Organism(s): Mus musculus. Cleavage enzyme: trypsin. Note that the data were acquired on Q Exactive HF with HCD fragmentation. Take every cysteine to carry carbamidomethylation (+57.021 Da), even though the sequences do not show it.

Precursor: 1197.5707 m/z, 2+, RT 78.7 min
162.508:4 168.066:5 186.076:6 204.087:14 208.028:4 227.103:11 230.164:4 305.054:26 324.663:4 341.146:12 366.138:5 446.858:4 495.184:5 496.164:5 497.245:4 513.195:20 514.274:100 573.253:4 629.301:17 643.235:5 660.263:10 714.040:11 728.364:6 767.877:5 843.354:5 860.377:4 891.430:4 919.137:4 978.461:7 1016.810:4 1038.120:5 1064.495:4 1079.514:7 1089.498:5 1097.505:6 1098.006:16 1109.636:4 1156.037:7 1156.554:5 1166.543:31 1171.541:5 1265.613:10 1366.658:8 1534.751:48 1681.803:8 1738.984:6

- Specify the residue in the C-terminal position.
  Arginine, symbol R.

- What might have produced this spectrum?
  {"SLPENGDFPATVSTSYVDPNQR": 0.99}

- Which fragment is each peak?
  y4 (514.274), y14 (1534.751), y10 (1166.543), internal-PENGD (513.195), y5 (629.301), internal-PEN (341.146), internal-PE (227.103), internal-PENGDF (660.263), y11 (1265.613), y12 (1366.658), y15 (1681.803), y9 (1079.514), y8 (978.461), y6 (728.364), y20^2+ (1097.505), y14^2+ (767.877), b8-NH3 (843.354), y4-NH3 (497.245), y7 (891.430), b8 (860.377)